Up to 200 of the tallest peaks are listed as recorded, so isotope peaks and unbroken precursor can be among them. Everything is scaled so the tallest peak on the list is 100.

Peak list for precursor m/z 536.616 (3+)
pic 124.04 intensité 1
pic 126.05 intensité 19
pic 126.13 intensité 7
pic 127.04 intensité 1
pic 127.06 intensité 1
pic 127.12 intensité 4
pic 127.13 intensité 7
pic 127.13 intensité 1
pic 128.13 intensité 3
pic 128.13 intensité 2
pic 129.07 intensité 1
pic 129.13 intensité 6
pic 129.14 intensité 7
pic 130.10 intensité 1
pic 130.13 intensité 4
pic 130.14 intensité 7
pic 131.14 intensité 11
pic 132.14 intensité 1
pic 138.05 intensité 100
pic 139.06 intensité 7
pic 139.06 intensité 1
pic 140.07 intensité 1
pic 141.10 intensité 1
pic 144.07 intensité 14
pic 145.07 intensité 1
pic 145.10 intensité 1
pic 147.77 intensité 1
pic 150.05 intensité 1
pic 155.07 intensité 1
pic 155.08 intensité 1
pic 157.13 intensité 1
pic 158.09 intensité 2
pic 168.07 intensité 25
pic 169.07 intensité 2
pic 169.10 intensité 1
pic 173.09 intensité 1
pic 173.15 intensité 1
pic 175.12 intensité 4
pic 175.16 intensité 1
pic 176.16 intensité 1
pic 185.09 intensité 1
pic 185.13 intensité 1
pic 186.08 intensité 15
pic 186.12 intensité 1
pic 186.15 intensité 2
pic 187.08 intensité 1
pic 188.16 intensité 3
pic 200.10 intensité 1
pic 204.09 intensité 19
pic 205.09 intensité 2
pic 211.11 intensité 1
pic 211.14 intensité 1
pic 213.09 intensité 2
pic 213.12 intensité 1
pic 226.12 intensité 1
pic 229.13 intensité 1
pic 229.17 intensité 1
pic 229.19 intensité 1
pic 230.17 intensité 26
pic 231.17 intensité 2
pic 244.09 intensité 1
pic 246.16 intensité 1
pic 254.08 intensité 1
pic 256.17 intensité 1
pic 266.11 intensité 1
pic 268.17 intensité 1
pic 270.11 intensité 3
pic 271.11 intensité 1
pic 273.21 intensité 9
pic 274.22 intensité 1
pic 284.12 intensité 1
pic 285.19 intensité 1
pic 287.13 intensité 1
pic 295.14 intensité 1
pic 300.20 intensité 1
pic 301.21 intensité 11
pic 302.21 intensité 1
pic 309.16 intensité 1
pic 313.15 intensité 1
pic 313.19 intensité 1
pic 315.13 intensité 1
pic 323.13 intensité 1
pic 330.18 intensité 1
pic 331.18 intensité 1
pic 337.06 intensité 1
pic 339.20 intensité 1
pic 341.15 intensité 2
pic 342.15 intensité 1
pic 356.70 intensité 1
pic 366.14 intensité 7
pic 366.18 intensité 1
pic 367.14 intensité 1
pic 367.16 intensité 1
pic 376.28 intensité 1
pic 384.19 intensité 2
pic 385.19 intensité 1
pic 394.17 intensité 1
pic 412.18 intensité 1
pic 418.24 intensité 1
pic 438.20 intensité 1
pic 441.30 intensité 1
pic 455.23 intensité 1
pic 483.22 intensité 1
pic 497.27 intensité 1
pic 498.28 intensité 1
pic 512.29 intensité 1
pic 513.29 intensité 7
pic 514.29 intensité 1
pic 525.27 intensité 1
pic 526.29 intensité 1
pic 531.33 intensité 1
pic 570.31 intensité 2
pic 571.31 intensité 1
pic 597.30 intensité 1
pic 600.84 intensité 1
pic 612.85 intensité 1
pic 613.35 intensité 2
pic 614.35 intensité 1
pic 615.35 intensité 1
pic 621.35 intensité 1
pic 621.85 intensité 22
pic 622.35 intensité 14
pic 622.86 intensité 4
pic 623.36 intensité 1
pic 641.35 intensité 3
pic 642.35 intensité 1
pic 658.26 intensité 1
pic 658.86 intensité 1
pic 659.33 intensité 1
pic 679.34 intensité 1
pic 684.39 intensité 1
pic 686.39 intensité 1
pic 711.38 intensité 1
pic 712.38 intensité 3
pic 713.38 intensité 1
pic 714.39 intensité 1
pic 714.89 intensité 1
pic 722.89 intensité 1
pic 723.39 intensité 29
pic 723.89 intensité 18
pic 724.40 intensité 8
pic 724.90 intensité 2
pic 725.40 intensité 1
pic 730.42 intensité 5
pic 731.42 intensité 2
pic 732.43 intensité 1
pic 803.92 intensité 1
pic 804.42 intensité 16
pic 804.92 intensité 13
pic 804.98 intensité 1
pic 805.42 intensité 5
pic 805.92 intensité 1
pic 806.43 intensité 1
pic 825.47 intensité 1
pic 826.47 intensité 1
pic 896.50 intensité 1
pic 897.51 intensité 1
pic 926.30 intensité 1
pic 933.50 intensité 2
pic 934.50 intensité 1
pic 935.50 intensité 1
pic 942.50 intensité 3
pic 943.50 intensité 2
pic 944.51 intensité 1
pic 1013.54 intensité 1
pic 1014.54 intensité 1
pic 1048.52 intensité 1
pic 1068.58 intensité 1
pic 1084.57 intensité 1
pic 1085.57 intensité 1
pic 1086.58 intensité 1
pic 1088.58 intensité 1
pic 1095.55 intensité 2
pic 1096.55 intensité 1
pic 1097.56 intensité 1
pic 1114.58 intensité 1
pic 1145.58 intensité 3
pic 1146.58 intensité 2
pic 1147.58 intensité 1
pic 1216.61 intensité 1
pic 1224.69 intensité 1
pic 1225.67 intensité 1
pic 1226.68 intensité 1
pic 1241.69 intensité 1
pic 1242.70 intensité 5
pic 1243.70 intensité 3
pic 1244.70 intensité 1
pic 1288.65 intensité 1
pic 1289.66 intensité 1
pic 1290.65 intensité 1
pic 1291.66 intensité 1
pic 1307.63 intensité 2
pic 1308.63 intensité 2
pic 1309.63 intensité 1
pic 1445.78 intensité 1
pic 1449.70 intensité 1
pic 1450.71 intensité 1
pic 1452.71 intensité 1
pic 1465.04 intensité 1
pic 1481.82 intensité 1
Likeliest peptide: (tmt)-APDGAALAT(O-HexNAc1Hex1)AR, probable
PTMs: a TMT 6/10/11-plex tag on the N-terminus and O-linked sugar of composition HexNAc1Hex1 on T9 | Chemical formula: C64[13C]4H115N16[15N]O27 | Theoretical neutral mass: 1606.8253 Da | Matched intensity: 86% | Backbone bonds with an ion: 7 of 10 | Protein's organism: Homo sapiens | Observed mass: 1606.826 Da | Order not fixed by the main ion series: P2-D3, A8-A10
Annotation: 126.13 [reporter ion], 127.12 [reporter ion], 127.13 [reporter ion], 127.13 [reporter ion], 128.13 [reporter ion], 128.13 [reporter ion], 129.07 [internal-GA], 129.13 [reporter ion], 129.14 [reporter ion], 130.13 [reporter ion], 130.14 [reporter ion], 131.14 [reporter ion], 132.14 [reporter ion M+1], 138.05 [HexNAc fragment oxonium], 139.06 [HexNAc fragment oxonium M+1], 144.07 [HexNAc fragment oxonium], 145.07 [HexNAc fragment oxonium M+1], 145.10 [internal-AT-CO], 155.08 [internal-AT-H2O], 157.13 [internal-AL-CO], 158.09 [y1-NH3], 168.07 [HexNAc-2H2O oxonium], 169.07 [HexNAc-2H2O oxonium M+1], 173.09 [internal-AT], 175.12 [y1], 185.09 [internal-PD-CO], 185.13 [internal-AL], 186.08 [HexNAc-H2O oxonium], 187.08 [HexNAc-H2O oxonium M+1], 200.10 [internal-GAA], 204.09 [HexNAc oxonium], 205.09 [HexNAc oxonium M+1], 213.09 [internal-PD], 230.17 [tag ion], 231.17 [tag ion M+1], 244.09 [internal-DGA], 256.17 [internal-AAL], 270.11 [internal-PDG], 271.11 [internal-PDG M+1], 273.21 [a1], 274.22 [a1 M+1], 301.21 [b1], 302.21 [b1 M+1], 313.19 [internal-GAAL], 315.13 [internal-DGAA], 341.15 [internal-PDGA], 342.15 [internal-PDGA M+1], 366.14 [HexHexNAc oxonium], 367.14 [HexHexNAc oxonium M+1], 412.18 [internal-PDGAA], 513.29 [b3], 514.29 [b3 M+1], 525.27 [internal-PDGAAL], 570.31 [b4], 571.31 [b4 M+1], 613.35 [a5], 614.35 [a5 M+1], 621.85 [Y0 2+], 622.35 [Y0 2+ M+1], 622.86 [Y0 2+ M+2], 623.36 [Y0 2+ M+3], 641.35 [b5], 642.35 [b5 M+1], 684.39 [a6], 712.38 [b6], 713.38 [b6 M+1], 714.39 [b6 M+2], 723.39 [Y1 2+], 723.89 [Y1 2+ M+1], 724.40 [Y1 2+ M+2], 724.90 [Y1 2+ M+3], 730.42 [y8], 731.42 [y8 M+1], 732.43 [y8 M+2], 804.42 [precursor 2+], 804.92 [precursor 2+ M+1], 805.42 [precursor 2+ M+2], 805.92 [precursor 2+ M+3], 825.47 [b7], 826.47 [b7 M+1], 942.50 [y10], 943.50 [y10 M+1], 944.51 [y10 M+2], 1242.70 [Y0], 1243.70 [Y0 M+1], 1244.70 [Y0 M+2]

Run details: The sample under study is from Homo sapiens. Recorded for this sample: run type: fraction series; strain: HaCaT; material: keratinocyte cell line; extract: Jacalin lectin enriched desialylated O-glycopeptides; method: TMT10plex, Orbitrap Fusion, HCD/ETD; mixed conditions: wild type, GALNT1 knockout, GALNT2 knockout, GALNT3 knockout (three clones each); fraction: high pH fraction 3. The proteins were cleaved with trypsin.